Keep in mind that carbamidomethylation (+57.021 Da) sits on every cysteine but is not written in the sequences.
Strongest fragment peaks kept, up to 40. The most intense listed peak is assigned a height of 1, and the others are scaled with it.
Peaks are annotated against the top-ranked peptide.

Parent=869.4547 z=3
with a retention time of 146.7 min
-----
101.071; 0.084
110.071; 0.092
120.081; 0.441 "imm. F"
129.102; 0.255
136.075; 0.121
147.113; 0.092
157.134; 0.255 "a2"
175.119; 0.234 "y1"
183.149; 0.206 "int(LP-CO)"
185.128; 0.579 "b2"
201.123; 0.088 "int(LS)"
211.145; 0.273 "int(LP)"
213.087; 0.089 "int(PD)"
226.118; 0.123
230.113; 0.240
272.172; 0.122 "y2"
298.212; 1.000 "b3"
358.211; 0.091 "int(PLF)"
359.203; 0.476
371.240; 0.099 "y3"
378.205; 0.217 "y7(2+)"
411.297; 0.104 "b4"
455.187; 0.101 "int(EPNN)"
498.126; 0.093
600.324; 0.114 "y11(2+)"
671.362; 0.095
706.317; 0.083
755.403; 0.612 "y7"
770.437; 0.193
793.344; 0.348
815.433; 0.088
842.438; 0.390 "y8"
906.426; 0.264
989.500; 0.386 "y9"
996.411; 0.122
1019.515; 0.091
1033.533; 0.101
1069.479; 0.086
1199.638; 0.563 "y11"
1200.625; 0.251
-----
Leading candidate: AILLPDLSEPNNEPLFSPASEVPR as its M+1 isotope
Est. probability: 40%
Next best: AILLPDLSEPNN[Deamidated]EPLFSPASEVPR [25%]; AILLPDLSEPN[Deamidated]NEPLFSPASEVPR [25%]
Source protein: Protein ELYS (AHCTF1, Q8WYP5) | Species: Homo sapiens

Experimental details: Taxon: Homo sapiens. Cleaved with trypsin. Fragmentation by HCD.